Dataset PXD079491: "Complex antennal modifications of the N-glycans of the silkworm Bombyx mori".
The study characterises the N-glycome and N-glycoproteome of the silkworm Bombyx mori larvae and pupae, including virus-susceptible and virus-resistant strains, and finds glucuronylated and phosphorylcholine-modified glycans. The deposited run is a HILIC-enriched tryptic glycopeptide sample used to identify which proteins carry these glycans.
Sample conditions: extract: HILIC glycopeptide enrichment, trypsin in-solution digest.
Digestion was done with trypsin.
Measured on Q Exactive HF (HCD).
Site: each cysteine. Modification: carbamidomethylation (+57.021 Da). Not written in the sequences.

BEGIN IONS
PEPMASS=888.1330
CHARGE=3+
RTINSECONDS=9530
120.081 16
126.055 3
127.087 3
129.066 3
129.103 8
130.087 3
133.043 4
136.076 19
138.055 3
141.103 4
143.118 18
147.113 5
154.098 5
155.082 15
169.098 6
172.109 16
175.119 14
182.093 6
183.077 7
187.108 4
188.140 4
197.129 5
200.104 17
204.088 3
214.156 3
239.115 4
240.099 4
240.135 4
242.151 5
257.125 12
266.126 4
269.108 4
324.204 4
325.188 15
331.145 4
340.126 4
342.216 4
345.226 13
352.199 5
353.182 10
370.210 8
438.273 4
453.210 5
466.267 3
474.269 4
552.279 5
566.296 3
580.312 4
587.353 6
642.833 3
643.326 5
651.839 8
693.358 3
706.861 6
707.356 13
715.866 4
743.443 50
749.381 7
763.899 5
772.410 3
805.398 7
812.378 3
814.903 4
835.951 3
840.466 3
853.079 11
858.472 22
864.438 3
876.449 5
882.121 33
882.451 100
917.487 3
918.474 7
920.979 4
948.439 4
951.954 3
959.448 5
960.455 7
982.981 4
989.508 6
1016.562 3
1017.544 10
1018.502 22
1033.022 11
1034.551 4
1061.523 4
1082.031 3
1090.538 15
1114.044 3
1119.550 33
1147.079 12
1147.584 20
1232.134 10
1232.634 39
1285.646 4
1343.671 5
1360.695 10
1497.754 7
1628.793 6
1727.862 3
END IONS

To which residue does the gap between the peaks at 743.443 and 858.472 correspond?
They sit 115.029 apart, and that matches asparagine (N) with deamidation (residue mass 115.027).

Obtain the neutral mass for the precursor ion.
2661.377 Da = 3 × (m/z − 1.00728).

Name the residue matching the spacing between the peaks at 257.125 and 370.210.
The difference is 113.085, which corresponds to leucine or isoleucine (L/I), residue mass 113.084.

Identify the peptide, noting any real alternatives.
QAGLIDSHLVMHQLTCN(deam)GVLEGIR (confident, 99%)

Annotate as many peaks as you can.
129.066 internal AG, 133.043 C(cam) immonium, 172.109 a2, 175.119 y1, 182.093 b2-H2O, 183.077 b2-NH3, 200.104 b2, 214.156 internal QL-CO, 239.115 b3-H2O, 240.099 b3-NH3, 242.151 internal QL, 257.125 b3, 266.126 internal HQ, 269.108 internal MH, 340.126 internal DSH, 342.216 a4, 345.226 y3, 352.199 b4-H2O, 353.182 b4-NH3, 370.210 b4, 453.210 internal IDSH, 466.267 b5-NH3, 474.269 y4, 580.312 b6-H2O, 587.353 y5, 642.833 b12-H2O(2+), 643.326 b12-NH3(2+), 651.839 b12(2+), 706.861 b13-H2O(2+), 707.356 b13-NH3(2+), 715.866 b13(2+), 743.443 y7, 749.381 y13(2+), 763.899 b14-NH3(2+), 772.410 b14(2+), 814.903 y14(2+), 840.466 y8-H2O, 858.472 y8, 864.438 y15(2+), 882.121 p-H2O(3+), 882.451 p-NH3(3+), 917.487 b9-H2O, 918.474 b9-NH3, 920.979 y16(2+), 951.954 b17-NH3(2+), 960.455 b17(2+), 989.508 y17(2+), 1016.562 b10-H2O, 1017.544 b10-NH3, 1018.502 y9, 1033.022 y18(2+), 1082.031 y19-NH3(2+), 1090.538 y19(2+), 1119.550 y10, 1147.079 y20(2+), 1147.584 y20(2+)+i, 1232.134 y22(2+), 1232.634 y11, 1285.646 b12-NH3, 1343.671 y12-NH3, 1360.695 y12, 1497.754 y13, 1628.793 y14, 1727.862 y15

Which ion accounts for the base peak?
That peak, m/z 882.451, is p-NH3(3+): the whole peptide after loss of ammonia.

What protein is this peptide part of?
Myosin heavy chain, muscle (A0A8R2LWZ0), residues 687 to 710 (shared; other genes: 27).

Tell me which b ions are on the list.
b2, b3, b4, b12, b13, b14 and b17.